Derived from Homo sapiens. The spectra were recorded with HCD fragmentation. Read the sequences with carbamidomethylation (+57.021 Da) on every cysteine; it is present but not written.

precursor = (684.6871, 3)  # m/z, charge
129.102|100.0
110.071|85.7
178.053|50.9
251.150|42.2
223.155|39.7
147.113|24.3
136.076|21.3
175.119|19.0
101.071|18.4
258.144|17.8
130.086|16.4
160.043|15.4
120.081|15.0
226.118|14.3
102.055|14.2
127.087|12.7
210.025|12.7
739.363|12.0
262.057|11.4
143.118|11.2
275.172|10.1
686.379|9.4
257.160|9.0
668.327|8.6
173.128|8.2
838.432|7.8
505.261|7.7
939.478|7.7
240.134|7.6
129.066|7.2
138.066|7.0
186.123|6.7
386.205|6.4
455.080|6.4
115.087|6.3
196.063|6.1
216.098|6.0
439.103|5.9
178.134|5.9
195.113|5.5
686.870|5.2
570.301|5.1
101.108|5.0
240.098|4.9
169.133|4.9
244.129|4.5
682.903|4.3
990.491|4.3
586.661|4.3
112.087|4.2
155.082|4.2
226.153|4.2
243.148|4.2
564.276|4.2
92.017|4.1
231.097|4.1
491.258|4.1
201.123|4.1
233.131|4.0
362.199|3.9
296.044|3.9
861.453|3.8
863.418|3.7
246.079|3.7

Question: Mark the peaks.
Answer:
y1 +K	147.113
y2 +Q	275.172
y4 +TE	505.261
y5 +Y	668.327
y6 +A	739.363
y7 +V	838.432
y8 +T	939.478
b2 +HL	251.150
y1-H2O	129.102
y1-NH3	130.086
y2-H2O	257.160
y2-NH3	258.144
y3-H2O	386.205
y4-H2O²⁺	244.129
b6-H2O²⁺	362.199
a2	223.155
internal TV-CO	173.128
internal TV	201.123
internal TN	216.098
internal TE	231.097
internal NK	243.148
internal TNKF	491.258
imm. Q	101.071
imm. K	101.108
imm. E	102.055
imm. H	110.071
imm. F	120.081
imm. Y	136.076

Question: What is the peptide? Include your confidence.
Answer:
  HLTNKFEDKTVAYTEQK, firm

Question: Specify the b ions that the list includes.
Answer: b2.

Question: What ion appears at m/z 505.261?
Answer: Identity of m/z 505.261: y4 - the last 4 residues (TEQK), charge 1+.

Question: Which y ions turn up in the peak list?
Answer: y1, y2, y4, y5, y6, y7 and y8.